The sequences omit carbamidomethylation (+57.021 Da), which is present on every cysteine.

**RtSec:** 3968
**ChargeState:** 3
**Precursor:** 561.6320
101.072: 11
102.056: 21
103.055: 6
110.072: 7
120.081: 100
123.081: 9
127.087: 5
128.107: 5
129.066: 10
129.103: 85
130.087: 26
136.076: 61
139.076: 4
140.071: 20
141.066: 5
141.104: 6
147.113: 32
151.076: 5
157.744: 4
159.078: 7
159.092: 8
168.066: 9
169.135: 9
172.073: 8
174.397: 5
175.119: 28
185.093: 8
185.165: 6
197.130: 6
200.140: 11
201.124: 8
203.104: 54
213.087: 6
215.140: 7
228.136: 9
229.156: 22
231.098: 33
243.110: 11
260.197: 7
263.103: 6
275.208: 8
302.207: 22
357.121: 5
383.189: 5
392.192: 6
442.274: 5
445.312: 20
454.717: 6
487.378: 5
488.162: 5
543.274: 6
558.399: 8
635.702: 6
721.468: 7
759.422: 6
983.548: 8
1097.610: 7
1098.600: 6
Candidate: TEAGNLNFDYLGLKK
Estimated probability: 0.99
PTMs: none | Error: +3.9 ppm | Share of listed intensity explained: 65% | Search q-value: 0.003 | Order not fixed by the main ion series: T1-E2, A3-L6, F8-D9, G12-L13
Marked peaks:
m/z 120.08: imm. F
m/z 129.10: y1-H2O
m/z 136.08: imm. Y
m/z 203.10: a2
m/z 231.10: b2
m/z 147.11: y1
m/z 130.09: y1-NH3
m/z 102.06: imm. E
m/z 445.31: y4
m/z 101.07: internal AG-CO
m/z 243.11: internal AGN
m/z 200.14: internal NL-CO
m/z 129.07: internal AG
m/z 228.14: internal NL
m/z 983.55: y8
m/z 275.21: y2
m/z 558.40: y5
m/z 172.07: internal GN
m/z 721.47: y6
m/z 1097.61: y9
m/z 213.09: b2-H2O
m/z 263.10: internal FD

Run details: The analysed material came from Phaeodactylum tricornutum. Sample conditions: strain: Pt1 CCMP2561; material: cells; time: 7 days. Digestion of the proteins employed trypsin. Which instrument and fragmentation? Q Exactive HF and HCD.